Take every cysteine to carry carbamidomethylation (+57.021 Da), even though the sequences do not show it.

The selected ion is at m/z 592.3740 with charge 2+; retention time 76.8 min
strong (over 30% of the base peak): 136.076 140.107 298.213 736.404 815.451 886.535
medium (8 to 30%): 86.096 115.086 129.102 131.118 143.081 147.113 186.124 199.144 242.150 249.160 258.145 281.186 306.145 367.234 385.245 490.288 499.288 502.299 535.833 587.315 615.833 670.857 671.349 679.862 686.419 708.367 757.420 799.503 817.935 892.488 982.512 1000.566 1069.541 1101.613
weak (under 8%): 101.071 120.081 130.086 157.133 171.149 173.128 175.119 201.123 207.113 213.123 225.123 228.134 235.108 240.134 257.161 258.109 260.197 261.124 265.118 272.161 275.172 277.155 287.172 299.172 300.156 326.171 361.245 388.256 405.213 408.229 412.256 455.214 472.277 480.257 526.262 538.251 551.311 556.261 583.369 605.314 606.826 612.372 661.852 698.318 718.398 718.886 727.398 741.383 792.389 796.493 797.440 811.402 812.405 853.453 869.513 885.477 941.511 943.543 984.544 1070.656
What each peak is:
147.11 y1 +K
275.17 y2 +Q
388.26 y3 +I
502.30 y4 +N
686.42 y5 +K[+56.0262]
799.50 y6 +I
886.54 y7 +S
1070.66 y8 +K[+56.0262]
535.83 y8^2
298.21 b2 +LK[+56.0262]
385.25 b3 +S
796.49 b6 +IK[+56.0262]N
129.10 y1-H2O
130.09 y1-NH3
257.16 y2-H2O
258.15 y2-NH3
869.51 y7-NH3
281.19 b2-NH3
367.23 b3-H2O
583.37 prec-H2O^2
412.26 IK[+56.0262]N internal
499.29 SIK[+56.0262]N internal
86.10 immonium L/I
101.07 immonium Q
Candidates:
1. LK[+56.0262]SIK[+56.0262]NIQK, probability 90%
Bonds covered: 8 of 8
Protein: ATP synthase F(1) complex subunit gamma, mitochondrial (ATP5F1C, P36542)
Protein positions: 35-43

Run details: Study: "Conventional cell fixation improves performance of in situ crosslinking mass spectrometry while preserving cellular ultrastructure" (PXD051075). Species in the dataset: Escherichia coli and Homo sapiens. Recorded for this sample: strain: A549; material: cells; treatment: no fixation; dose: 1 mM labeling reagent; time: 30 min labeling; medium: Ham's F-12K with 10% FBS. Proteins were subjected to digestion with trypsin. MS instrument: Orbitrap Eclipse | fragmentation: HCD.